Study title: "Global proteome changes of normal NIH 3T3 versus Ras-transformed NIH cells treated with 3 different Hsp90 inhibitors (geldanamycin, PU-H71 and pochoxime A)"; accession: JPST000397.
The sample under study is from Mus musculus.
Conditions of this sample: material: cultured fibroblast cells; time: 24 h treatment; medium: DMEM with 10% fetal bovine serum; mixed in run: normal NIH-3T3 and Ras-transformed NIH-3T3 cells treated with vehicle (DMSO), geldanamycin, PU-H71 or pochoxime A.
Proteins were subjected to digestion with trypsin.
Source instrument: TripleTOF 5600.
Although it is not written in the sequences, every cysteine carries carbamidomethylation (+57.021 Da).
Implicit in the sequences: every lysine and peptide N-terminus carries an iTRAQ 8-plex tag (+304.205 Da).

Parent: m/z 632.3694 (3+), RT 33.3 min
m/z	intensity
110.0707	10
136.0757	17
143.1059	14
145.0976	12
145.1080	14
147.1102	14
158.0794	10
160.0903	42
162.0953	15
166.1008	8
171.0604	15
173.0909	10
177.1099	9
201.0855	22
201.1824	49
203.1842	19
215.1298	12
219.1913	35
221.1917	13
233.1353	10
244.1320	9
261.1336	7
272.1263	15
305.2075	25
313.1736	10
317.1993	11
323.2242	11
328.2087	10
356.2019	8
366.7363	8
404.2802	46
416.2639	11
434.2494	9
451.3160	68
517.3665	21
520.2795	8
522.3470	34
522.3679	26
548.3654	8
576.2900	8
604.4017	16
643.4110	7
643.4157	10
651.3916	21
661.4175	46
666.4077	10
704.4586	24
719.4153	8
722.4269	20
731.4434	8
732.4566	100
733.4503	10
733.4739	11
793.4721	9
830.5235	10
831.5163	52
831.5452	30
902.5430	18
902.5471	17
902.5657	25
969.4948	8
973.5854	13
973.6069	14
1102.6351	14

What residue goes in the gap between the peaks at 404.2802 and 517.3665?
Between the peaks lies a gap of 113.0863, matching leucine or isoleucine (L/I), for which the residue mass is 113.0841.

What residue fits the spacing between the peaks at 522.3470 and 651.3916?
Peak-to-peak difference 129.0446; matches glutamate (E), residue mass 129.0426.

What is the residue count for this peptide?
Residues: 14.

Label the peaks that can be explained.
173.09: int. AE-CO; 201.09: int. AE; 317.20: y3-H2O²⁺; 404.28: b1; 451.32: y1; 517.37: b2; 522.35: y2; 604.40: b3; 643.41: b4-H2O; 651.39: y3; 661.42: b4; 704.46: a5; 722.43: y4; 732.46: b5; 793.47: y5; 831.52: b6; 902.57: b7; 973.61: b8; 1102.64: b9

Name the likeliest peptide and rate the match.
VLSGAVAAEAAEAK
P(correct): 0.99

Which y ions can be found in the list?
y1, y2, y3, y4 and y5.

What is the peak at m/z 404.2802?
mz=404.2802; ion=b1; description=the first residue (V), charge 1+